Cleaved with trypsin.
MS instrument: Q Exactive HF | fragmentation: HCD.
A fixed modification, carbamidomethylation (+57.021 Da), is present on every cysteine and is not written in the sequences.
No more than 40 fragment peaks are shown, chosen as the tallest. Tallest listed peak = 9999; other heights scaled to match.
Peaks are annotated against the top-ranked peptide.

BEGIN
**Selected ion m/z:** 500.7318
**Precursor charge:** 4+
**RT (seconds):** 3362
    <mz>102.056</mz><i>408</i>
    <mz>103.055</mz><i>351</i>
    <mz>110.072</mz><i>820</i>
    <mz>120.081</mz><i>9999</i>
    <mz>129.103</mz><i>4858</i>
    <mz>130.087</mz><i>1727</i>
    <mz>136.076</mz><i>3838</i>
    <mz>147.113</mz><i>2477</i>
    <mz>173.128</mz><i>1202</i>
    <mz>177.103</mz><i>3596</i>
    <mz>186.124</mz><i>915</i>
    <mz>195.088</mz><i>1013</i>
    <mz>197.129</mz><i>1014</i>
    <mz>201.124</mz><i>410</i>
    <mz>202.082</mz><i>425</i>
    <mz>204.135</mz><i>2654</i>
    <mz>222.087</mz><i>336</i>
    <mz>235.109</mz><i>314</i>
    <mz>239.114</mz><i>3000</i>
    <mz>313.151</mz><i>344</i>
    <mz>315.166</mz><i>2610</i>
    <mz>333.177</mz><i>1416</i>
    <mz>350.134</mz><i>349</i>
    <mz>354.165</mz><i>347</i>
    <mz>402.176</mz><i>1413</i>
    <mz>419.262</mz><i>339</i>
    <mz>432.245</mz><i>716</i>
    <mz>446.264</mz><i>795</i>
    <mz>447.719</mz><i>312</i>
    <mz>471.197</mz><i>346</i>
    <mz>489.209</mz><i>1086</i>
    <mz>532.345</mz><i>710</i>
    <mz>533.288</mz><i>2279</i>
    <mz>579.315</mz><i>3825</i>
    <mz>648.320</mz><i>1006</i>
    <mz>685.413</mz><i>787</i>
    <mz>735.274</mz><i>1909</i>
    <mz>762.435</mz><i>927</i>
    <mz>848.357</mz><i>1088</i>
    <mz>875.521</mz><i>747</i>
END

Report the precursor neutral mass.
Result 1998.898 Da; calc: (m/z − 1.00728) × 4.

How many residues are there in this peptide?
A total of 17 residues.

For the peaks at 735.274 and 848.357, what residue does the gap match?
Taking the difference yields 113.083, in agreement with leucine or isoleucine (L/I), residue mass 113.084.

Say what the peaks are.
147.113  y1
204.135  y2
333.177  y3
446.264  y4
533.288  y5
648.320  y6
239.114  b2
402.176  b3
489.209  b4
735.274  b6
848.357  b7
129.103  y1-18
130.087  y1-17
186.124  y2-18
315.166  y3-18
471.197  b4-18
173.128  int(SL-28)
201.124  int(SL)
350.134  int(FDS)
102.056  Imm-E
110.072  Imm-H
120.081  Imm-F
136.076  Imm-Y

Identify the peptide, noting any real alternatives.
  THYSMDIKDNFDSLEGK - 99%